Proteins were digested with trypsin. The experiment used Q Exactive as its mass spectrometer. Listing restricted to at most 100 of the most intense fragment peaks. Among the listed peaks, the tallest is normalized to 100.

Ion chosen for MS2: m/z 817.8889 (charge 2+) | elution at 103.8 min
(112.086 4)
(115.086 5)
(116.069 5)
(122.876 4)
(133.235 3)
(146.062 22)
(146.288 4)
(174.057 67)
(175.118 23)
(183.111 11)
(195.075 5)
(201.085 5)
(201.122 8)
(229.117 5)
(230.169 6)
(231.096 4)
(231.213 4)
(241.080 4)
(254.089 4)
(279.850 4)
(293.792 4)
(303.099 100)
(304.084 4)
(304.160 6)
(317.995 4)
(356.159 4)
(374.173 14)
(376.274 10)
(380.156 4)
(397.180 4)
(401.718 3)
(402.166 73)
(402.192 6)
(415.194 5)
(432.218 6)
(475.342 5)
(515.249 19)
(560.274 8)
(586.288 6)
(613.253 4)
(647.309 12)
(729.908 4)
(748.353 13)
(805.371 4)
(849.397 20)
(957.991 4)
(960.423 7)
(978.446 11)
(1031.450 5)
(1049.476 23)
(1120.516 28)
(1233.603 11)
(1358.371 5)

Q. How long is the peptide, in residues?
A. Residues: 14.

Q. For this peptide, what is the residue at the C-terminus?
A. The residue is arginine (R).

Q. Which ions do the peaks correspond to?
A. y1 +R at 175.118, y2 +E at 304.160, y3 +Q at 432.218, y4 +Q at 560.274, y5 +S at 647.309, y6 +T at 748.353, y7 +T at 849.397, y8 +E at 978.446, y9 +A at 1049.476, y10 +A at 1120.516, y11 +L at 1233.603, b1 +[+42.0106]-M at 174.057, b2 +E at 303.099, b3 +V at 402.166, b4 +L at 515.249, b5 +A at 586.288, y3-NH3 at 415.194, y8-H2O at 960.423, a1 at 146.062, a3 at 374.173, internal AE at 201.085, internal EV-CO at 201.122, internal EV at 229.117, internal ET at 231.096, imm(R-NH3) at 112.086

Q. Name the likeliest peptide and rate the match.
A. [+42.0106]-MEVLAAETTSQQER
Posterior probability: 0.99

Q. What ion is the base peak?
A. m/z 303.099 represents b2, namely the first 2 residues (ME), charge 1+.